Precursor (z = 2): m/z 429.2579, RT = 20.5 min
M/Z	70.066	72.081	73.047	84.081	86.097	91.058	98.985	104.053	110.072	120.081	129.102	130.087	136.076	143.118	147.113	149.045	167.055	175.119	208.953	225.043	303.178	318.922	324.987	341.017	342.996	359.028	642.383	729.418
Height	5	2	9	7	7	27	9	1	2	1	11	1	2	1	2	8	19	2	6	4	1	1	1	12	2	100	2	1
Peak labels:
147.113,y1
642.383,y6
729.418,y7
129.102,y1-H2O
130.087,y1-NH3
70.066,imm. P
72.081,imm. V
84.081,imm. K-NH3
86.097,imm. L/I
Shortlist:
  KSPGVEIK: very likely
Mods: none | Formula: C38H68N10O12 | Theoretical neutral mass: 856.5018 Da | Precursor mass error: -0.7 ppm | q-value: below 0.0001

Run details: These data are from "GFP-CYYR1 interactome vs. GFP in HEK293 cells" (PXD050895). Sample origin: Homo sapiens. Sample conditions: strain: HEK293; material: cell lysate; extract: GFP-Trap affinity pull-down. Enzyme: trypsin. Precursors were fragmented using HCD; instrument: Q Exactive HF-X.